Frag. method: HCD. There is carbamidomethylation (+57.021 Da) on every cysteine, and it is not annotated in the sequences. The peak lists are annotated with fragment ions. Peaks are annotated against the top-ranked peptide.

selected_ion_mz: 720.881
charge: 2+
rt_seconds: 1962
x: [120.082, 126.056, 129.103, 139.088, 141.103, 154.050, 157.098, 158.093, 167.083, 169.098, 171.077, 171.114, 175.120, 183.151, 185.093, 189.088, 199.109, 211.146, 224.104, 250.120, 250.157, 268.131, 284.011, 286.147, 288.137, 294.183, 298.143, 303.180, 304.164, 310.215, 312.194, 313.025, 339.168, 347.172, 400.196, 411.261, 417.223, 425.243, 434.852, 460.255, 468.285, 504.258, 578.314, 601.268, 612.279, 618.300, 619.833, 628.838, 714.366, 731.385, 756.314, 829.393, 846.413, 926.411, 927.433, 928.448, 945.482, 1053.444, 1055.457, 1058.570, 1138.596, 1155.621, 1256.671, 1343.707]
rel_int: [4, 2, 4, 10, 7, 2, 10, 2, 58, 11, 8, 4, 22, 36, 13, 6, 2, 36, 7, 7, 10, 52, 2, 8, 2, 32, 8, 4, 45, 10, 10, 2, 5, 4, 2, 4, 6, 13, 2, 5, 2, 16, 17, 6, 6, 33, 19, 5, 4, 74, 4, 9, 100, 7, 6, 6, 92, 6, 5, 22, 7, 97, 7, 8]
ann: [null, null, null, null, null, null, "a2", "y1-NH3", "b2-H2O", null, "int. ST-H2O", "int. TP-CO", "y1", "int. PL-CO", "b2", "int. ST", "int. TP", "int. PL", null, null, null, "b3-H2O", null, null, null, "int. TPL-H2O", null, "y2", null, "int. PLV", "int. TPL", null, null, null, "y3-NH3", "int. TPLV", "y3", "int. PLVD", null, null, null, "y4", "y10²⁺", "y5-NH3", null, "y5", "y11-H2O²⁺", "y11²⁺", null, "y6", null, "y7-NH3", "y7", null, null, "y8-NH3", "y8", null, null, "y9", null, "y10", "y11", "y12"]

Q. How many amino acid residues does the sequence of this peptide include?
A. Its length is 13 residues.

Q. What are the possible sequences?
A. PSTPLVDLNSNQR
Match confidence: 0.99

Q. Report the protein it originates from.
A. Phosphoinositide 3-kinase regulatory subunit 4 (PIK3R4, Q99570), residues 218 to 230.

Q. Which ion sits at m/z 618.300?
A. m/z 618.300: y5, the last 5 residues (NSNQR), charge 1+.